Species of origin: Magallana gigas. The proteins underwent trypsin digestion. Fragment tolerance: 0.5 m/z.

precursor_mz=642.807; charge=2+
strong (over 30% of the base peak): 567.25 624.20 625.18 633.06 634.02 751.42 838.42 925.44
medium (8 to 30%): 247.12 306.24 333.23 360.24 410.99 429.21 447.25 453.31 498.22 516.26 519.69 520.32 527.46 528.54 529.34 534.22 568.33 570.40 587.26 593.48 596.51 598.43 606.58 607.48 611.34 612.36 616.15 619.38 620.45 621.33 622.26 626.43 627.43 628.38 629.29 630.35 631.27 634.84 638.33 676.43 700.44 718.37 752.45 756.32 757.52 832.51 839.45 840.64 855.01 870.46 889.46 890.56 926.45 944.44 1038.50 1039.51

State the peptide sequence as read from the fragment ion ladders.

Precursor m/z 642.807 at 2+ works out to 1283.599 Da neutral mass.

The y ladder begins at 19.018 (water plus a proton) and is read from the C-terminus:
y2 306.24: +287.22 = a gap that may be M + R, or T + W (this step gives no order)
y3 453.31: +147.07 = F
y4 567.25: +113.94 = N
y5 638.33: +71.08 = A
y6 751.42: +113.09 = L/I
y7 838.42: +87.00 = S
y8 925.44: +87.02 = S
y9 1038.50: +113.06 = L/I
From: last y ion; to: whole peptide (MH+); difference: 246.11 = a gap that may be D + M, or F + V, or M(+15.99) + V (this step gives no order)

b ions read from the N-terminal end; the starting point is a proton (1.007):
b2 247.12: +246.11 = a gap that may be D + M, or F + V, or M(+15.99) + V (this step gives no order)
b3 360.24: +113.12 = L/I
b4 447.25: +87.01 = S
b5 534.22: +86.97 = S
b7 718.37: +184.15 = a gap that may be A + L/I, or P + S (this step gives no order)
b8 832.51: +114.14 = N
Subtract the last b ion from the whole peptide (MH+, less water): 434.09 = a gap that this step does not resolve

From these steps alone: [gap 246.11]LSSLANF[gap 287.22]. Any L could be I.

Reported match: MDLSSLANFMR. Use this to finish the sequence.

MD weighs 246.067, for the gap of 246.11.
MR weighs 287.142, for the gap of 287.22.
Whole peptide: calculated 1283.600 Da, measured 1283.599.

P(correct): 99%
Peak identities:
247.12	b2
306.24	y2
360.24	b3
429.21	b4-H2O
447.25	b4
453.31	y3
516.26	b5-H2O
534.22	b5
567.25	y4
568.33	y4 13C
621.33	y5-NH3
629.29	b6-H2O
634.02	prec-H2O²⁺
638.33	y5
700.44	b7-H2O
718.37	b7
751.42	y6
752.45	y6 13C
832.51	b8
838.42	y7
839.45	y7 13C
925.44	y8
926.45	y8 13C
1038.50	y9
1039.51	y9 13C